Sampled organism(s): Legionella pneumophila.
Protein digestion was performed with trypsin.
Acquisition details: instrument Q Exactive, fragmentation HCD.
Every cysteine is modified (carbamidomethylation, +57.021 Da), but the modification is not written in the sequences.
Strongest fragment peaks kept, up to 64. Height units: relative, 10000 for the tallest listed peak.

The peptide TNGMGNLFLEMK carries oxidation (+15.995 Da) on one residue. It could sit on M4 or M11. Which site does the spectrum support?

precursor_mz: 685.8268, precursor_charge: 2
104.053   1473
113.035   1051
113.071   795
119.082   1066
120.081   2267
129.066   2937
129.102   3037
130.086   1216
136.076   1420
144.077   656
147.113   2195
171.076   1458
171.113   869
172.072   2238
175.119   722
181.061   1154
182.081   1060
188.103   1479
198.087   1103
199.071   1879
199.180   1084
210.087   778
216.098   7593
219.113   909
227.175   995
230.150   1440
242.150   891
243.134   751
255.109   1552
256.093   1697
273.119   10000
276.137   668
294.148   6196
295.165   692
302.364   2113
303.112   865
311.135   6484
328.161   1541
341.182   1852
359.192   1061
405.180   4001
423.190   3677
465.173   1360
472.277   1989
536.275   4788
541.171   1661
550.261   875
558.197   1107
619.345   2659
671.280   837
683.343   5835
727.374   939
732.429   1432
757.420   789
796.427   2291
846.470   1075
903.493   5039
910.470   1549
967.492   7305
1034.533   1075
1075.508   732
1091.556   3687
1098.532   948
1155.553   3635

site: M11 | peptide: TNGMGNLFLEM(ox)K. Ion evidence (y2 at 294.148, y5 at 683.343 and y8 at 967.492) fits M11, not M4.

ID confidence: near certain
Fragment matches:
147.113,y1
294.148,y2
423.190,y3
536.275,y4
683.343,y5
796.427,y6
910.470,y7
967.492,y8
1098.532,y9
1155.553,y10
216.098,b2
273.119,b3
129.102,y1-18
130.086,y1-17
230.150,y2-64
276.137,y2-18
359.192,y3-64
405.180,y3-18
472.277,y4-64
619.345,y5-64
732.429,y6-64
846.470,y7-64
903.493,y8-64
1034.533,y9-64
1091.556,y10-64
198.087,b2-18
199.071,b2-17
255.109,b3-18
256.093,b3-17
558.197,b6-17
671.280,b7-17
188.103,a2
144.077,internal NG-28
172.072,internal NG
243.134,internal LE
303.112,internal NGM
104.053,imm M
120.081,imm F